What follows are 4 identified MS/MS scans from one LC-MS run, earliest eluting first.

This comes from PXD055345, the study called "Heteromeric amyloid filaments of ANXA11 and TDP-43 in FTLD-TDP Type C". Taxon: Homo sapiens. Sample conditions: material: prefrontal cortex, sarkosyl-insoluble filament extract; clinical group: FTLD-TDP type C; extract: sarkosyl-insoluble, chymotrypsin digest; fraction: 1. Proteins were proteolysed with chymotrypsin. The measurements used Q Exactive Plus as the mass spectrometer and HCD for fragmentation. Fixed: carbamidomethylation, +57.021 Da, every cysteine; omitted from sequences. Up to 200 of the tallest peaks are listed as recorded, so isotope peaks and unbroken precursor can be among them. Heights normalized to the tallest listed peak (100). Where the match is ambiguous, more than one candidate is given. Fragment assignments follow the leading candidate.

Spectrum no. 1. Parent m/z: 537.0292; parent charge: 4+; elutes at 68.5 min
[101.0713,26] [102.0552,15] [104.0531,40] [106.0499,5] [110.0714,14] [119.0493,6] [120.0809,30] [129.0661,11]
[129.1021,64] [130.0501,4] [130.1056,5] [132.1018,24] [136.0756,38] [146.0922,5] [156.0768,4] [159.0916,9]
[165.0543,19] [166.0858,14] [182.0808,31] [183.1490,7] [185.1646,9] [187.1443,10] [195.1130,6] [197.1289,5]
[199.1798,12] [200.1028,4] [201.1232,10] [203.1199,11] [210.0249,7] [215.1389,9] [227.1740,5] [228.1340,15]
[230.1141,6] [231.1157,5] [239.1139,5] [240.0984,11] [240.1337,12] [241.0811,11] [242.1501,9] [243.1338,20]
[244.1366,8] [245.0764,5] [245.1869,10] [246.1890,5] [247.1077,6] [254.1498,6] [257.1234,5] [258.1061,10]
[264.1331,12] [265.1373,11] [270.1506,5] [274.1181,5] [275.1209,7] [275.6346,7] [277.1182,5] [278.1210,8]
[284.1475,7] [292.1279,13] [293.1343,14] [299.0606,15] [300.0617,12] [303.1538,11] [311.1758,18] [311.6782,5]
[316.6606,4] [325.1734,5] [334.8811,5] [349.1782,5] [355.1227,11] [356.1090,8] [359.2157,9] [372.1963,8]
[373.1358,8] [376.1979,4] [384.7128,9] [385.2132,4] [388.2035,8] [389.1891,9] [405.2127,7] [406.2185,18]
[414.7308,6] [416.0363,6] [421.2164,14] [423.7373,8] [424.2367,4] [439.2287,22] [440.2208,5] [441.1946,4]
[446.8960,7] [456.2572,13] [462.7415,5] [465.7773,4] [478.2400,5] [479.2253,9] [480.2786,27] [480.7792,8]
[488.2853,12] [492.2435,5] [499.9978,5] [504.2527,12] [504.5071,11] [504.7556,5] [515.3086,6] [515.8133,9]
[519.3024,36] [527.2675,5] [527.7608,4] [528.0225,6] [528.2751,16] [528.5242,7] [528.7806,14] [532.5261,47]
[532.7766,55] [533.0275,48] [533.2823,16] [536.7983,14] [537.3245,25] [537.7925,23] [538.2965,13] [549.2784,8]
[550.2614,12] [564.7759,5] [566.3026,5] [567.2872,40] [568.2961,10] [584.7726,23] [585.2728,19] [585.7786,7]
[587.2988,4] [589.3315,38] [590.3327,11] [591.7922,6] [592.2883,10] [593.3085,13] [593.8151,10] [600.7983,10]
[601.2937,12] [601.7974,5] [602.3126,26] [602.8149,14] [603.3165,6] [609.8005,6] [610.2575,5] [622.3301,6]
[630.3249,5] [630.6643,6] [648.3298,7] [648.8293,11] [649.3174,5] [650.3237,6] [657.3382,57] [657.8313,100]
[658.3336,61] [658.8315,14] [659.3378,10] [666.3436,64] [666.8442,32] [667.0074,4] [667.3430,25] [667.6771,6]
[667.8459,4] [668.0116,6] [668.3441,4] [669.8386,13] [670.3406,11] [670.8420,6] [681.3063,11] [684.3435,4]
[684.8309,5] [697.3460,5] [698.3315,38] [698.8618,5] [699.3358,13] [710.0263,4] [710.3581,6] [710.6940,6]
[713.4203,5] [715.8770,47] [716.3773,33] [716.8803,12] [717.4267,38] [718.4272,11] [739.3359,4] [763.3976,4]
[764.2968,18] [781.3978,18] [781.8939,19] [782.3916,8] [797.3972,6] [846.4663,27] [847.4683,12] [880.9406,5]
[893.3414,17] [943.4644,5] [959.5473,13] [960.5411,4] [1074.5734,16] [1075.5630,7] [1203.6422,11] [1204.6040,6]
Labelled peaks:
* 101.0713 = a1
* 102.0552 = Imm-E
* 104.0531 = Imm-M
* 132.1018 = y1
* 200.1028 = AQ internal
* 203.1199 = MV-28 internal
* 228.1340 = VQ internal
* 230.1141 = QE-28 internal
* 231.1157 = MV internal
* 239.1139 = b2-18
* 240.0984 = b2-17
* 243.1338 = y2-18
* 244.1366 = y2-18+i
* 245.0764 = ED internal
* 257.1234 = b2
* 258.1061 = QE internal
* 284.1475 = b5-17^2
* 349.1782 = b6-18^2
* 355.1227 = QED-18 internal
* 359.2157 = y6^2
* 373.1358 = QED internal
* 414.7308 = y7-18^2
* 423.7373 = y7^2
* 424.2367 = y7^2+i
* 439.2287 = b4-17
* 456.2572 = b4
* 462.7415 = b8-18^2
* 480.2786 = y8^2
* 480.7792 = y8^2+i
* 488.2853 = y4
* 527.2675 = b9-18^2
* 532.5261 = precursor-18^4
* 532.7766 = precursor-17^4
* 533.0275 = precursor-17^4+i
* 533.2823 = precursor-17^4+2i
* 566.3026 = b5-18
* 567.2872 = b5-17
* 568.2961 = b5-17+i
* 584.7726 = b10-18^2
* 585.2728 = b10-18^2+i
* 585.7786 = b10-18^2+2i
* 589.3315 = y5
* 590.3327 = y5+i
* 593.3085 = y10-18^2
* 593.8151 = y10-18^2+i
* 602.3126 = y10^2
* 602.8149 = y10^2+i
* 603.3165 = y10^2+2i
* 630.3249 = y16^3
* 630.6643 = y16^3+i
* 650.3237 = b11^2
* 657.3382 = y11-18^2
* 657.8313 = y11-17^2
* 658.3336 = y11-17^2+i
* 658.8315 = y11-17^2+2i
* 659.3378 = y11-17^2+3i
* 666.3436 = y11^2
* 666.8442 = y11^2+i
* 667.3430 = y11^2+2i
* 667.8459 = y11^2+3i
* 697.3460 = b6-18
* 698.3315 = b6-17
* 699.3358 = b6-17+i
* 715.8770 = y12^2
* 716.3773 = y12^2+i
* 716.8803 = y12^2+2i
* 717.4267 = y6
* 718.4272 = y6+i
* 781.3978 = y13^2
* 781.8939 = y13^2+i
* 782.3916 = y13^2+2i
* 797.3972 = b7-17
* 846.4663 = y7
* 847.4683 = y7+i
* 880.9406 = y15^2
* 959.5473 = y8
* 1074.5734 = y9
Plausible peptides:
1. QQKAQMVQEDLEKTRAEL (99%)
Elemental formula: C89H153N27O32S

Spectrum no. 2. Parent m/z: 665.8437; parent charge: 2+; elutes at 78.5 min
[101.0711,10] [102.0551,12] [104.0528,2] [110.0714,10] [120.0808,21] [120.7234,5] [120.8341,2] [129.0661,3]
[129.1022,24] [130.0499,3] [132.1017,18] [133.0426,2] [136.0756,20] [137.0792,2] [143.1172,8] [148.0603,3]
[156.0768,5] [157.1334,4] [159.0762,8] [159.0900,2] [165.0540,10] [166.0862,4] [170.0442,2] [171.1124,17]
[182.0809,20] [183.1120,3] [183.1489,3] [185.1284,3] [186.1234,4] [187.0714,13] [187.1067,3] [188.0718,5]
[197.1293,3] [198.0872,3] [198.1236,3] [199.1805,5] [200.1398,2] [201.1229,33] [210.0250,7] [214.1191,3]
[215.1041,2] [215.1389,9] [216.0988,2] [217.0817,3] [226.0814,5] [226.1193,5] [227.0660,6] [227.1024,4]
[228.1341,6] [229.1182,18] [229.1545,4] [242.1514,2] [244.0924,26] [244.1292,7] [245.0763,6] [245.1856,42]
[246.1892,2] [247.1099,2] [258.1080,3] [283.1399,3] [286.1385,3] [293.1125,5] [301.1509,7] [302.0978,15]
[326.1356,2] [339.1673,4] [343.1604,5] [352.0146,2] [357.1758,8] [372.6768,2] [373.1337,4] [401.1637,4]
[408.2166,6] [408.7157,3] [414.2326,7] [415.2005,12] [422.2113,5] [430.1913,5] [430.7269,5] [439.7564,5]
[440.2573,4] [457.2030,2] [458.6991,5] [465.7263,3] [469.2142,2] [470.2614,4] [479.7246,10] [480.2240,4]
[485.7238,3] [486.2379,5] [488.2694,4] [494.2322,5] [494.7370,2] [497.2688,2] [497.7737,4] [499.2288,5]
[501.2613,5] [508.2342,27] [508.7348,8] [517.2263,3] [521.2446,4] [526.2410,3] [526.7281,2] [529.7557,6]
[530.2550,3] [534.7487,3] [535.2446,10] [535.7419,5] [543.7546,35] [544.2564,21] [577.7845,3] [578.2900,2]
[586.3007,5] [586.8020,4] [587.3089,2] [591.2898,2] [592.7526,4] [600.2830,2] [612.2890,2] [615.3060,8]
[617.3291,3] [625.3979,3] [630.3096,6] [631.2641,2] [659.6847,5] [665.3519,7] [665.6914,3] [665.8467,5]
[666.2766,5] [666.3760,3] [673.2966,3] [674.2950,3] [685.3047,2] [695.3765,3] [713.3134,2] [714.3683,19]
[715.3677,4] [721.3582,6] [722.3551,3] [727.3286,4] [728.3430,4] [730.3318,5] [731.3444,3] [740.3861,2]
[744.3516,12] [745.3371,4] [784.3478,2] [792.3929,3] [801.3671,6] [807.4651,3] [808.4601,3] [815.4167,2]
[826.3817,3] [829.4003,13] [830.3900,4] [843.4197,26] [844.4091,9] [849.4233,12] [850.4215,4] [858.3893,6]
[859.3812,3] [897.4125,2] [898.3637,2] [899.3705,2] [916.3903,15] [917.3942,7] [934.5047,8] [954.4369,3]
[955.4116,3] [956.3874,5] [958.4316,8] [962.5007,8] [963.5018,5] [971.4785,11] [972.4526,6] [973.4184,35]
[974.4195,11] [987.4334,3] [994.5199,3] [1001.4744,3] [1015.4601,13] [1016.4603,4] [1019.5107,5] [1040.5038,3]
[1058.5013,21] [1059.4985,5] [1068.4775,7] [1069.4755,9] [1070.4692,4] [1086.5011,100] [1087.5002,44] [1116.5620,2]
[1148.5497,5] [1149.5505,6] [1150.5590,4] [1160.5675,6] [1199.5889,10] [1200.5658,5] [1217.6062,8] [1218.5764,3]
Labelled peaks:
* 101.0711 = Imm-Q
* 102.0551 = Imm-E
* 132.1017 = y1
* 143.1172 = a2
* 171.1124 = b2
* 245.1856 = y2
* 246.1892 = y2+i
* 286.1385 = b3
* 301.1509 = GDK internal
* 343.1604 = ENV internal
* 357.1758 = QDL internal
* 372.6768 = b7^2
* 414.2326 = b4
* 422.2113 = b8^2
* 430.1913 = SENV internal
* 457.2030 = NVQD internal
* 470.2614 = y4-18
* 486.2379 = b9^2
* 488.2694 = y4
* 501.2613 = b5
* 534.7487 = b10-18^2
* 535.2446 = b10-17^2
* 535.7419 = b10-17^2+i
* 543.7546 = b10^2
* 544.2564 = b10^2+i
* 591.2898 = b11-18^2
* 630.3096 = b6
* 665.8467 = precursor^2
* 727.3286 = b7-17
* 744.3516 = b7
* 843.4197 = b8
* 971.4785 = b9
* 1058.5013 = a10
* 1059.4985 = a10+i
* 1069.4755 = b10-17
* 1086.5011 = b10
* 1087.5002 = b10+i
* 1160.5675 = y10
* 1199.5889 = b11
* 1200.5658 = y11-17
* 1217.6062 = y11
Plausible peptides:
1. IGDKSENVQDLL (99%)
Elemental formula: C56H95N15O22

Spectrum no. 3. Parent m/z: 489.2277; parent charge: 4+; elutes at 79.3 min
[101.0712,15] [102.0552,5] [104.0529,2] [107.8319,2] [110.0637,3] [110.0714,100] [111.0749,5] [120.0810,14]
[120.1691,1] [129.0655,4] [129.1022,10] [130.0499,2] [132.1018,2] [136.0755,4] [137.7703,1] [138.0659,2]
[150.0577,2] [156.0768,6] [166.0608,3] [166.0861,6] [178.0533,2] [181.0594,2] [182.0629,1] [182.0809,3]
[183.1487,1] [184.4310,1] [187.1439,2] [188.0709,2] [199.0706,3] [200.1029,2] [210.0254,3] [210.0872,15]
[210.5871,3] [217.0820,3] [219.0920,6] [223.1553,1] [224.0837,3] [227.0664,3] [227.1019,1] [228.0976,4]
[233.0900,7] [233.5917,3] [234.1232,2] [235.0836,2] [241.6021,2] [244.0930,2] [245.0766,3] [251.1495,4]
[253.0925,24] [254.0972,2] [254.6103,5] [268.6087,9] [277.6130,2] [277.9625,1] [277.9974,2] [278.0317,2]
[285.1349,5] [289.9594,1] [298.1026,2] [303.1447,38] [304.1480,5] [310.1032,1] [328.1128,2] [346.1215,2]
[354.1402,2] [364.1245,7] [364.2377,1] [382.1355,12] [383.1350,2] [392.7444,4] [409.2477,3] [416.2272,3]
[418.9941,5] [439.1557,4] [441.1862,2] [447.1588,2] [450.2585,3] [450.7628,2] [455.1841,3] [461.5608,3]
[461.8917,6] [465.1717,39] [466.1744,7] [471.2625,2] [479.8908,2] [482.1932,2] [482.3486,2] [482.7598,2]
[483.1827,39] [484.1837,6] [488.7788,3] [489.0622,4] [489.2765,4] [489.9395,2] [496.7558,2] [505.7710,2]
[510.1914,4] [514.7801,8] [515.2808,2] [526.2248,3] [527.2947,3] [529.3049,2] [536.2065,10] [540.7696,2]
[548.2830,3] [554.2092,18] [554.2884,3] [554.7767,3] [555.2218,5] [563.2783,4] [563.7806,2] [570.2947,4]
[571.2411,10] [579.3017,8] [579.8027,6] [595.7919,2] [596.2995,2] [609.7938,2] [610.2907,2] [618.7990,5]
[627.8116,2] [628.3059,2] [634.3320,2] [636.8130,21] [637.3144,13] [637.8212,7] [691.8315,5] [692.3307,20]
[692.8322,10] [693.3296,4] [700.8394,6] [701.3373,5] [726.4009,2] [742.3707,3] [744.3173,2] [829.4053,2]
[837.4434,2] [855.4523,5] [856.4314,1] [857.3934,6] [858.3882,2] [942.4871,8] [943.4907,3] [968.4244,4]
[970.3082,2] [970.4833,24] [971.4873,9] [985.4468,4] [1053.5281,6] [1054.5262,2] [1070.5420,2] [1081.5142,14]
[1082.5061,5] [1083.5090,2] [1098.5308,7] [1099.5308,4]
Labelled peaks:
* 101.0712 = Imm-Q
* 102.0552 = Imm-E
* 110.0714 = Imm-H
* 111.0749 = Imm-H+i
* 120.0810 = Imm-F
* 166.0861 = y1
* 200.1029 = AQ internal
* 217.0820 = DE-28 internal
* 223.1553 = IH-28 internal
* 227.0664 = DE-18 internal
* 233.0900 = b4-18^2
* 233.5917 = b4-18^2+i
* 235.0836 = b2-18
* 244.0930 = QD internal
* 245.0766 = DE internal
* 251.1495 = IH internal
* 253.0925 = b2
* 254.0972 = b2+i
* 268.6087 = b5-18^2
* 277.6130 = b5^2
* 285.1349 = y2-18
* 303.1447 = y2
* 304.1480 = y2+i
* 328.1128 = DET-18 internal
* 346.1215 = DET internal
* 354.1402 = a3
* 364.1245 = b3-18
* 382.1355 = b3
* 383.1350 = b3+i
* 392.7444 = y6^2
* 416.2272 = y3
* 450.2585 = y7^2
* 450.7628 = y7^2+i
* 455.1841 = a4
* 465.1717 = b4-18
* 466.1744 = b4-18+i
* 483.1827 = b4
* 484.1837 = b4+i
* 505.7710 = y8-18^2
* 514.7801 = y8^2
* 515.2808 = y8^2+i
* 536.2065 = b5-18
* 570.2947 = y9-18^2
* 579.3017 = y9^2
* 579.8027 = y9^2+i
* 627.8116 = y10-18^2
* 628.3059 = y10-17^2
* 636.8130 = y10^2
* 637.3144 = y10^2+i
* 637.8212 = y10^2+2i
* 691.8315 = y11-18^2
* 692.3307 = y11-17^2
* 692.8322 = y11-17^2+i
* 693.3296 = y11-17^2+2i
* 700.8394 = y11^2
* 701.3373 = y11^2+i
Plausible peptides:
1. HDETAQDEEDRVLIHF (99%)
Elemental formula: C83H124N24O31

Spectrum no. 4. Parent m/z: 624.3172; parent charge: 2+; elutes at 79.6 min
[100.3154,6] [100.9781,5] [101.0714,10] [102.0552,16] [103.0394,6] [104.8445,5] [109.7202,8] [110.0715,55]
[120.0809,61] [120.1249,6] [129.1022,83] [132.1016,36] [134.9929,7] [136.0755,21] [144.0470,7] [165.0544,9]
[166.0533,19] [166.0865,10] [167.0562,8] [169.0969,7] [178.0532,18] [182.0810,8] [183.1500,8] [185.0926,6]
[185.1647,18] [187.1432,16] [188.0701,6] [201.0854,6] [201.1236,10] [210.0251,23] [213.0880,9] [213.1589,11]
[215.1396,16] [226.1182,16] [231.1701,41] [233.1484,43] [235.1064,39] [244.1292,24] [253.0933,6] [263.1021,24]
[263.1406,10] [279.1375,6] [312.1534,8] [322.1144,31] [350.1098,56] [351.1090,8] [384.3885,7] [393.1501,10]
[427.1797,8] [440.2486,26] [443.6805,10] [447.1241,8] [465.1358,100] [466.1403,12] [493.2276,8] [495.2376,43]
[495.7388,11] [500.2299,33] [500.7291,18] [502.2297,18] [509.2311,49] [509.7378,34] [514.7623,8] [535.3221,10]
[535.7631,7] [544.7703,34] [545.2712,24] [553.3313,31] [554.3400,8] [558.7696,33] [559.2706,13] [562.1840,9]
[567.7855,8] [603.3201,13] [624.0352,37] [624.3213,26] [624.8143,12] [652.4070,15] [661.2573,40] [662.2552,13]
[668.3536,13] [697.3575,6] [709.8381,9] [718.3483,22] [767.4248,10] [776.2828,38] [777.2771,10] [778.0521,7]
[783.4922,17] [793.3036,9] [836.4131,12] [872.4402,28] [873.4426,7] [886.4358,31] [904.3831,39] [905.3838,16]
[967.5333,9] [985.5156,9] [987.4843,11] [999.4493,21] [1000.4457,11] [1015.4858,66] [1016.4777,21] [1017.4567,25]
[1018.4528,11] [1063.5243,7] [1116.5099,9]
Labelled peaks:
* 102.0552 = Imm-E
* 120.0809 = Imm-F
* 132.1016 = y1
* 215.1396 = y2-18
* 233.1484 = y2
* 235.1064 = a2
* 263.1021 = b2
* 558.7696 = b10^2
* 559.2706 = b10^2+i
* 603.3201 = b5
* 718.3483 = b6
* 872.4402 = y8
* 873.4426 = y8+i
* 886.4358 = b8
* 967.5333 = y9-18
* 985.5156 = y9
* 987.4843 = a9
* 1015.4858 = b9
* 1116.5099 = b10
Plausible peptides:
1. DFIARDPAETL (99%)
Elemental formula: C55H86N14O19